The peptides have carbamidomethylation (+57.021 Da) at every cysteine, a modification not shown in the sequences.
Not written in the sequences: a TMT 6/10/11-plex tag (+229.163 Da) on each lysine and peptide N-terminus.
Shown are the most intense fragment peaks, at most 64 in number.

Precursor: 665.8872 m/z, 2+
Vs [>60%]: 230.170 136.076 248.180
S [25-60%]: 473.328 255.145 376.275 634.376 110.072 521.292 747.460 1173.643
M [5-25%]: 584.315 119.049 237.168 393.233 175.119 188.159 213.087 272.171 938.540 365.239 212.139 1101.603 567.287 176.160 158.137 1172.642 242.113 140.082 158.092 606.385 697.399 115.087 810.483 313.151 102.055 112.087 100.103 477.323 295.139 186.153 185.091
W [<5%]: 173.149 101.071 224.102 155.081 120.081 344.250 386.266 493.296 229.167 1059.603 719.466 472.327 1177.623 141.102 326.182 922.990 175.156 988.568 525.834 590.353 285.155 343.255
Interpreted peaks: cleaved tag at 230.170 | immonium Y at 136.076 | y2-NH3+ at 255.145 | b3+ at 634.376 | b2+ at 521.292 | b4+ at 747.460 | y6+ at 584.315 | b1+ at 393.233 | y1+ at 175.119 | y2+ at 272.171 | y9+ at 938.540 | a1+ at 365.239 | y6-NH3+ at 567.287 | int PGS at 242.113 | y1-NH3+ at 158.092 | a3+ at 606.385 | y7+ at 697.399 | y8+ at 810.483 | int PGSA at 313.151 | immonium R-NH3 at 112.087 | immonium Q at 101.071 | int PGS-H2O at 224.102 | a2+ at 493.296 | b8+ at 1059.603 | a4+ at 719.466 | y3-NH3+ at 326.182 | b7+ at 988.568
Best hit: YQLIPGSAPR
Match probability: 0.99
Elemental formula: C58[13C]4H100N15[15N]O16
Calculated monoisotopic mass: 1329.7608 Da
Mass error: -0.7 ppm
Matched intensity: 54%
Cleavages seen: 7 of 9
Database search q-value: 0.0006
Precursor neutral mass: 1329.760 Da
Residues the ladder does not order: P5-S7

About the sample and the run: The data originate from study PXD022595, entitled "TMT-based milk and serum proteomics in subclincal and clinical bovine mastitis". The sample derives from Bos taurus. BCA protein assay; 35 µg protein reduced (DTT), alkylated (IAA), acetone-precipitated, trypsin-digested; TMT sixplex labelling with pooled internal standard; DDA LC-MS/MS on Q Exactive. Recorded for this sample: material: serum. The digestion used trypsin. Mass spectrometer: Q Exactive.